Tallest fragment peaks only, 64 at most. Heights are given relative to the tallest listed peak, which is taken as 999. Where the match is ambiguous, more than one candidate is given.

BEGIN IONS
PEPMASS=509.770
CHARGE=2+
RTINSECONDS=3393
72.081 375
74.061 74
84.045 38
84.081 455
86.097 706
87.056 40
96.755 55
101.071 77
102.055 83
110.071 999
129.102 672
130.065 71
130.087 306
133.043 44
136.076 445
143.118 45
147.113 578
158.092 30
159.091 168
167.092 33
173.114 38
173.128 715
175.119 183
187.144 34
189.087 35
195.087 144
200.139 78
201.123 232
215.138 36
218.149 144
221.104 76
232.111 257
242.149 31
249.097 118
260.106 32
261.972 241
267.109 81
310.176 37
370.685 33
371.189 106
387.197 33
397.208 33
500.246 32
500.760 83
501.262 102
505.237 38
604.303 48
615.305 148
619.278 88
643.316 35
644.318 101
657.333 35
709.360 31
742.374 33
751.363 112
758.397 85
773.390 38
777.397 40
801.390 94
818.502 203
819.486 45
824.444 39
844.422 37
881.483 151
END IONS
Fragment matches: 84.081 (immonium K-NH3), 86.097 (immonium L/I), 87.056 (immonium N), 110.071 (immonium H), 129.102 (y1-H2O), 130.087 (y1-NH3), 136.076 (immonium Y), 147.113 (y1), 167.092 (a2), 195.087 (b2), 310.176 (y2), 397.208 (y3), 500.760 (prec-H2O 2+), 501.262 (prec-H2O 2+ iso1), 709.360 (b7), 824.444 (y7)
First choice: HGSILNSYK
Confidence: 0.99
Molecular formula: C45H71N13O14 | Theoretical neutral mass: 1017.5243 Da | Bond coverage: 4 of 8 | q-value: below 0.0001 | Protein match: Protein-serine/threonine kinase (TRIADDRAFT_20860, B3RPM0) | Position in protein: 38-46 | Neutral mass: 1017.525 Da | Order not fixed by the main ion series: H1-G2, S3-N6

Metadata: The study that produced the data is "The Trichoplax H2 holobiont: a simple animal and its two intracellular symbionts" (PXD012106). In terms of species, the sample is from Trichoplax sp. H2. Sample conditions: material: whole animals. The peptides come from proteins digested with trypsin. Note that the data were acquired on Q Exactive with HCD fragmentation.